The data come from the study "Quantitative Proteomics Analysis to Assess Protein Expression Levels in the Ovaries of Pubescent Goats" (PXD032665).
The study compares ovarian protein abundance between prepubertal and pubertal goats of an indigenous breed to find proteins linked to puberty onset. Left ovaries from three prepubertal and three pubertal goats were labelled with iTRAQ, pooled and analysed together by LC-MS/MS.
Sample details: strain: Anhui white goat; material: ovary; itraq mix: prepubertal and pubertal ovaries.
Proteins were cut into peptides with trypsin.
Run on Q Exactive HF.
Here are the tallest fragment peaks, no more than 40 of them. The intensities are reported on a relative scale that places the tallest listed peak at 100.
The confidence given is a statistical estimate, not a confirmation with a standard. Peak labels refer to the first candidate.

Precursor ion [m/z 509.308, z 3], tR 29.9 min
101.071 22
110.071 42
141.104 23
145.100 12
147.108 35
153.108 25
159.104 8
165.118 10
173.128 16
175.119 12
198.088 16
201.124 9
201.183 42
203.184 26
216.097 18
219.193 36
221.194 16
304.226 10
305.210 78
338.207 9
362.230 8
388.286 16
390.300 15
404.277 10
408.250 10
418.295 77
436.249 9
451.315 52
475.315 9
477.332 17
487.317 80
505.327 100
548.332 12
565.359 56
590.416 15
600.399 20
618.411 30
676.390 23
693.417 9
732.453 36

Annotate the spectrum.
451.315  y1 +K[iTRAQ8plex]
565.359  y2 +N
693.417  y3 +Q
418.295  b1 +[iTRAQ8plex]-L
505.327  b2 +S
618.411  b3 +I
732.453  b4 +N
548.332  y2-NH3
676.390  y3-NH3
487.317  b2-H2O
600.399  b3-H2O
390.300  a1
477.332  a2
590.416  a3
173.128  internal-SI-CO
198.088  internal-NT-H2O
201.124  internal-SI
216.097  internal-NT
101.071  imm. Q
305.210  tag ion

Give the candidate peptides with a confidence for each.
[iTRAQ8plex]-LSINTQNK[iTRAQ8plex] [very strong]

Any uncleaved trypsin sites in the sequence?
The peptide contains none.

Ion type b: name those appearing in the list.
b1, b2, b3 and b4.

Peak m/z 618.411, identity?
The signal at m/z 618.411 is annotated b3: the first 3 residues (LSI), charge 1+.